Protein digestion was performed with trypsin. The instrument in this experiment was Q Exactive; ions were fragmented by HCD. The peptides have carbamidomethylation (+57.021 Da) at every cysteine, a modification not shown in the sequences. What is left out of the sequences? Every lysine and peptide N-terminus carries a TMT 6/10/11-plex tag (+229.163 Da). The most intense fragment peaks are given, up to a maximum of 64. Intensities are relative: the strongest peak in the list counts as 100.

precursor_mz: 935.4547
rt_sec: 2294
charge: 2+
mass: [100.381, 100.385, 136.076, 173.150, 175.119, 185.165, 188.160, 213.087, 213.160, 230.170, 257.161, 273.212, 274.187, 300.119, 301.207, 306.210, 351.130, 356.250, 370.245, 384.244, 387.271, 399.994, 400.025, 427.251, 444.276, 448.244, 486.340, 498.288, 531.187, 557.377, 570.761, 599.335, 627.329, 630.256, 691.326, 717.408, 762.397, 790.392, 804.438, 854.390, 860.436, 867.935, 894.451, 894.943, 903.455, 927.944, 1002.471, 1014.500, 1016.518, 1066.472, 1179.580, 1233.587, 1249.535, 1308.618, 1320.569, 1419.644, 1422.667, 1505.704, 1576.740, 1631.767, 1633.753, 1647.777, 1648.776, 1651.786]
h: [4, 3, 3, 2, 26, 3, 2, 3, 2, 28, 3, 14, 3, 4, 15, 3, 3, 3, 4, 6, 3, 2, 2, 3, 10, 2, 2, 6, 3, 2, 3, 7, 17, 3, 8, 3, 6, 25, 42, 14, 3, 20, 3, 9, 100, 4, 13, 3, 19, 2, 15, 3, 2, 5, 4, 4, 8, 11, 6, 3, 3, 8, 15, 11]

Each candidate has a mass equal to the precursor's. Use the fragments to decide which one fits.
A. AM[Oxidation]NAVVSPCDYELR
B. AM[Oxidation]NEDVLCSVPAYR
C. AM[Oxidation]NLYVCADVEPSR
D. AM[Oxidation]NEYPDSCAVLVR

AM[Oxidation]NEYPDSCAVLVR (D).

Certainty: 99%
Explained peaks: 136.076 [imm Y]; 175.119 [y1]; 230.170 [cleaved tag]; 257.161 [y2-NH3]; 273.212 [a1]; 274.187 [y2]; 300.119 [int(PDS)]; 301.207 [b1]; 370.245 [y3-NH3]; 384.244 [b2-CH4SO]; 387.271 [y3]; 448.244 [b2]; 486.340 [y4]; 498.288 [b3-CH4SO]; 531.187 [int(PDSCA)]; 557.377 [y5]; 627.329 [b4-CH4SO]; 630.256 [int(PDSCAV)]; 691.326 [b4]; 717.408 [y6]; 790.392 [b5-CH4SO]; 804.438 [y7]; 854.390 [b5]; 903.455 [prec-CH4SO++]; 1002.471 [b7-CH4SO]; 1016.518 [y9]; 1066.472 [b7]; 1179.580 [y10]; 1249.535 [b9-CH4SO]; 1308.618 [y11]; 1320.569 [b10-CH4SO]; 1419.644 [b11-CH4SO]; 1422.667 [y12]; 1505.704 [y13-CH4SO]